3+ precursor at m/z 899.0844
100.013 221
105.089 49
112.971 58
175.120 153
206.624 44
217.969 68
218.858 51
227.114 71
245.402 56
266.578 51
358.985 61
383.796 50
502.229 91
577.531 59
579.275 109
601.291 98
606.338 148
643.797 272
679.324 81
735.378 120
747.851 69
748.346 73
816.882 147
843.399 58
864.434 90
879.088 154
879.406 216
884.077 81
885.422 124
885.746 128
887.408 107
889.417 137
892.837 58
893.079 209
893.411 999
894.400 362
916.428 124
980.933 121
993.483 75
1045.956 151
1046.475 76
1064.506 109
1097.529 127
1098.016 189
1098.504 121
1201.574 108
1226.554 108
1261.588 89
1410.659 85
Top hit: SREEMPARAEEAHHAEEEGINFR, 99%
Elemental formula: C111H171N37O40S
Monoisotopic mass: 2694.2205 Da
Mass error: +4.0 ppm
Explained intensity: 54%
Bond coverage: 12 of 22
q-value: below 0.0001
Organism: Acididesulfobacillus acetoxydans
Measured neutral mass: 2694.231 Da
Residues the ladder does not order: S1-R2, M5-E10, G19-F22
Annotated peaks: y1 175.120, y5 606.338, y6 735.378, y7 864.434, y8 993.483, y9 1064.506, y10 1201.574, y10 2+ 601.291, y19 2+ 1097.529, y21 2+ 1226.554, b4 502.229, b10 2+ 579.275, b11 2+ 643.797, b12 2+ 679.324, b13 2+ 747.851, b16 2+ 916.428, b17 2+ 980.933, y9-H2O 1046.475, b2-NH3 227.114, b15-NH3 2+ 843.399, prec-H2O 3+ 893.079, prec-NH3 3+ 893.411, b13 2+ 13C 748.346

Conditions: The biological source of the sample is Acididesulfobacillus acetoxydans. Conditions of this sample: strain: DSM 29876; material: cells; medium: anoxic basal medium with glycerol and yeast extract; time: mid-exponential phase; treatment: sulfate as electron acceptor (20 mM sulfate). Digestion of the proteins employed trypsin. Recorded with HCD fragmentation (instrument: Orbitrap Exploris 480).